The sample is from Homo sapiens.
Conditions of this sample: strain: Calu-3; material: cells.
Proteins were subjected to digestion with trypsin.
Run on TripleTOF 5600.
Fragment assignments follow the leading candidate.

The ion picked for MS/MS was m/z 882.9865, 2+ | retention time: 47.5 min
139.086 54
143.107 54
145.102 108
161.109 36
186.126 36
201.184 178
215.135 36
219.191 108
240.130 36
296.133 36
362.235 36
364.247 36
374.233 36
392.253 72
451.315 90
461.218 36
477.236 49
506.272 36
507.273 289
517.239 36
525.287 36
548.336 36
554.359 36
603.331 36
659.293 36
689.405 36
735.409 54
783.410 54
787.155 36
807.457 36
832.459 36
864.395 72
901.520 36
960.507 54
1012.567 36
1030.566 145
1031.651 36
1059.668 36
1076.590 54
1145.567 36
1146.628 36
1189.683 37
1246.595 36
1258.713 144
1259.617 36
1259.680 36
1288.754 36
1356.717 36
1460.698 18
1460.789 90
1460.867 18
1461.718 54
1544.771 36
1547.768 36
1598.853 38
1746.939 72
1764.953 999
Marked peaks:
477.236 y5
689.405 y7 +LV
1258.713 y12
392.253 b1 +(itraq8)-S
507.273 b2 +D
1076.590 b7
1189.683 b8 +L
1288.754 b9 +V
1012.567 y10-H2O
1356.717 y13-NH3
364.247 a1
Putative peptide: (itraq8)-SDIDEIVLVGGSTR
Probability: 0.90
Modified residues: an iTRAQ 8-plex tag on the N-terminus; Precursor error: +0.7 ppm; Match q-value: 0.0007; Source protein: Endoplasmic reticulum chaperone BiP (HSPA5, P11021); Position in protein: 354-367; Taxon: Homo sapiens; Order taken from the database: I3-V7, G10-R14